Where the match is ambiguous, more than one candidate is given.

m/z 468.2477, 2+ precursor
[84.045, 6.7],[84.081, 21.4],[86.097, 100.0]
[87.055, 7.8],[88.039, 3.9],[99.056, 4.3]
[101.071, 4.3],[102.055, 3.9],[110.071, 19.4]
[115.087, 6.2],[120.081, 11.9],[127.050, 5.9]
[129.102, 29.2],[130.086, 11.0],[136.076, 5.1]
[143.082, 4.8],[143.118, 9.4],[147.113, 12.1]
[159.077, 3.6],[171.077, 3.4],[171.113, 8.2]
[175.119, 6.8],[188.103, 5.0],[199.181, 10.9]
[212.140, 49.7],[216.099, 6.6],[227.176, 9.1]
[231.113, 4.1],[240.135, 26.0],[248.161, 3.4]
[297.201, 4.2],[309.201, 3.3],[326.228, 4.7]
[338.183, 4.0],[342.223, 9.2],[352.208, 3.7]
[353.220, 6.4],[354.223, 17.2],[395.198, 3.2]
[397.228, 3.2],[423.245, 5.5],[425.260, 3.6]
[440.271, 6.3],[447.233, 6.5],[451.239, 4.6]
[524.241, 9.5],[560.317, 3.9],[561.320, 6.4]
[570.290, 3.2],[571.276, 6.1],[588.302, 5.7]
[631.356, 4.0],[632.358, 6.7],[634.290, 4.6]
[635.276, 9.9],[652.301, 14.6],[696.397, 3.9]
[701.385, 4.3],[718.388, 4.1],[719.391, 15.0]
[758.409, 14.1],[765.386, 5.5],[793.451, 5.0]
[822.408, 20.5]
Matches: {"LLGAGS[Phospho]PLK": "high"}
Elemental formula: C39H71N10O14P; Precursor mass error: -8.6 ppm; Intensity explained: 40%; Backbone bonds with an ion: 5 of 8; Precursor neutral mass: 934.481 Da
Annotation: imm. K-NH3 = 84.081, imm. L/I = 86.097, y1-H2O = 129.102, y1-NH3 = 130.086, y1 = 147.113, a2 = 199.181, b2 = 227.176, y4 = 524.241, y6-H2O = 634.290, y6-NH3 = 635.276, y6 = 652.301, y8 = 822.408

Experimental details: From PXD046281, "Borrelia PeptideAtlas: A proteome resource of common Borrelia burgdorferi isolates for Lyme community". The sample comes from Borreliella burgdorferi. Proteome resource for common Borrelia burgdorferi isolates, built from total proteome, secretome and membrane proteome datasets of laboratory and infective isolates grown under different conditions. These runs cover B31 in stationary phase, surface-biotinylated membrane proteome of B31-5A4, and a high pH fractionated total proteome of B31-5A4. Experimental condition: run type: fraction series; strain: B31-5A4; extract: total proteome, high pH reversed-phase fractionation; fraction: fraction 14.